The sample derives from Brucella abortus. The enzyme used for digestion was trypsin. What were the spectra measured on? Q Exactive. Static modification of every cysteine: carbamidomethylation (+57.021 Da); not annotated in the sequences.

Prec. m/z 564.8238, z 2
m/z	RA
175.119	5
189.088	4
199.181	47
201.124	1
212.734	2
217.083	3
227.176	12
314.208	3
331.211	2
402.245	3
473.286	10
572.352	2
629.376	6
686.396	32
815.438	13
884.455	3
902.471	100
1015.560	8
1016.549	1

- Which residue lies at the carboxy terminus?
  Arginine, written R.

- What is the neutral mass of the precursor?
  The m/z less the proton mass (1.00728), all multiplied by 2, is 1127.633 Da.

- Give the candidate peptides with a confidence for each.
  IISEGGVAAGVR
Estimated confidence: 0.99

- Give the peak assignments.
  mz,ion
175.119,y1
189.088,SE-CO internal
199.181,a2
201.124,IS internal
217.083,SE internal
227.176,b2
314.208,b3
331.211,y3
402.245,y4
473.286,y5
572.352,y6
629.376,y7
686.396,y8
815.438,y9
884.455,y10-H2O
902.471,y10
1015.560,y11

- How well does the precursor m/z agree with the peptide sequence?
  The computed m/z is 564.8222; the error is therefore +2.8 ppm.

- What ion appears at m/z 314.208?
  The annotation at m/z 314.208 is b3, which stands for the first 3 residues (IIS), charge 1+.

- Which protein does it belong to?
  Alanine--tRNA ligase (alaS, Q57CU0), residues 692 to 703.